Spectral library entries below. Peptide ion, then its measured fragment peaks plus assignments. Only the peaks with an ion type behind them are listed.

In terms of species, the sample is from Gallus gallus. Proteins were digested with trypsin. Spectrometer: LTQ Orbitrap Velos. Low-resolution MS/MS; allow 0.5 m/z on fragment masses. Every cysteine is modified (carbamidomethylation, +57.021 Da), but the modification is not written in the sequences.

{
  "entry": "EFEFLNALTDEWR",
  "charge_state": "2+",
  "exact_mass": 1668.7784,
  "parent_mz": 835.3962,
  "peakList": {"344.3": [6, "y2-NH3"], "361.4": [20, "y2"], "388.2": [9, "b3-H2O"], "472.3": [8, "y3-H2O"], "490.3": [17, "y3"], "535.4": [14, "b4-H2O"], "553.3": [14, "b4"], "605.4": [24, "y4"], "648.5": [20, "b5-H2O"], "666.4": [7, "b5"], "706.4": [87, "y5"], "707.4": [28, "y5 iso1"], "851.5": [9, "b7"], "872.6": [6, "y7-H2O"], "890.7": [44, "y7"], "891.8": [30, "y7 iso1"], "946.6": [9, "b8-H2O"], "947.6": [12, "b8-NH3"], "964.6": [21, "b8"], "965.4": [14, "b8 iso1"], "987.6": [32, "y8-NH3"], "1004.6": [100, "y8"], "1005.7": [43, "y8 iso1"], "1117.6": [43, "y9"], "1118.7": [31, "y9 iso1"], "1180.6": [12, "b10"], "1181.7": [7, "b10 iso1"], "1264.7": [16, "y10"], "1309.8": [12, "b11"], "1477.8": [6, "b12-H2O"]}
}
Assignment confidence: confident